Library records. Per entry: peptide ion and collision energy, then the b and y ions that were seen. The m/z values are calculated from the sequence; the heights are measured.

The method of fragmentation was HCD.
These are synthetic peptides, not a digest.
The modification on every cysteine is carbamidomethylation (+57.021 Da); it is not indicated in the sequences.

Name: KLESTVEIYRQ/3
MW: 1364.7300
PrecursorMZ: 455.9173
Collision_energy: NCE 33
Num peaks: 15
147.076 18 y1
233.624 4 y3 2+
242.186 4 b2
290.166 6 y4 2+
303.178 23 y2
371.229 12 b3
458.261 6 b4
466.241 100 y3
559.309 47 b5
579.325 72 y4
658.377 22 b6
708.367 69 y5
787.420 14 b7
807.436 2 y6
900.504 1 b8

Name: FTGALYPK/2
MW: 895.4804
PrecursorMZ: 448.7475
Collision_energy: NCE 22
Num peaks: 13
147.113 2 y1
244.166 19 y2
249.123 40 b2
306.145 2 b3
375.213 3 y7 2+
377.182 2 b4
407.229 6 y3
490.266 1 b5
520.313 7 y4
591.350 5 y5
648.372 100 y6
653.329 2 b6
749.419 35 y7

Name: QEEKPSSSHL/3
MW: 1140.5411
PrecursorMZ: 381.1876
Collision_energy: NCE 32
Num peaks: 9
132.102 21 y1
269.161 74 y2
314.158 24 y6 2+
356.193 25 y3
378.206 14 y7 2+
443.225 28 y4
515.246 28 b4
530.257 64 y5
627.310 100 y6

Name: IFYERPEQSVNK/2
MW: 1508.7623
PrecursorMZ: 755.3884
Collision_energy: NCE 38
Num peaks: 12
147.113 45 y1
261.156 100 y2
261.160 100 b2
447.256 12 y4
698.846 9 y11 2+
709.367 30 b5
935.462 34 b7
1063.521 15 b8
1150.553 42 b9
1249.617 29 y10
1249.621 29 b10
1363.664 13 b11

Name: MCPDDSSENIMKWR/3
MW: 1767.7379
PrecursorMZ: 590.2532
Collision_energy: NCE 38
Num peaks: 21
175.119 61 y1
292.078 51 b2
310.671 4 y4 2+
361.198 59 y2
367.213 3 y5 2+
424.234 5 y6 2+
488.755 3 y7 2+
489.293 59 y3
532.271 8 y8 2+
575.787 12 y9 2+
620.334 100 y4
633.301 18 y10 2+
690.814 18 y11 2+
733.418 35 y5
739.341 29 y12 2+
847.461 56 y6
976.503 33 y7
1063.535 43 y8
1150.567 37 y9
1265.594 32 y10
1380.621 41 y11

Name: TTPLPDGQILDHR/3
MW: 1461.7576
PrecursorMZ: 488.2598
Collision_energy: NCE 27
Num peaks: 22
156.593 1 y2 2+
203.103 15 b2
270.648 2 y4 2+
300.155 7 b3
312.178 10 y2
327.190 1 y5 2+
413.239 3 b4
419.730 4 y7 2+
427.205 7 y3
477.244 2 y8 2+
525.770 100 y9 2+
540.289 10 y4
582.312 8 y10 2+
630.838 22 y11 2+
653.373 5 y5
681.362 1 y12 2+
682.341 1 b7
781.432 1 y6
810.399 1 b8
838.453 4 y7
953.480 2 y8
1050.533 13 y9

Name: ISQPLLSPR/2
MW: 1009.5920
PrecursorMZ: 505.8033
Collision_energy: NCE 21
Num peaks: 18
175.119 1 y1
201.123 6 b2
272.172 4 y2
293.190 1 y5 2+
329.182 9 b3
341.716 11 y6 2+
359.204 15 y3
405.745 18 y7 2+
426.235 1 b4
449.261 5 y8 2+
472.288 5 y4
539.319 2 b5
585.372 3 y5
652.403 3 b6
682.425 100 y6
739.435 1 b7
810.483 7 y7
897.515 9 y8

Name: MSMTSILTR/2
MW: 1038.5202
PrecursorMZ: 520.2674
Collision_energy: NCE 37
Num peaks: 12
175.119 28 y1
219.080 38 b2
251.671 1 y4 2+
276.167 12 y2
350.120 3 b3
389.251 23 y3
451.168 1 b4
502.335 22 y4
589.367 70 y5
690.414 100 y6
821.455 65 y7
908.487 88 y8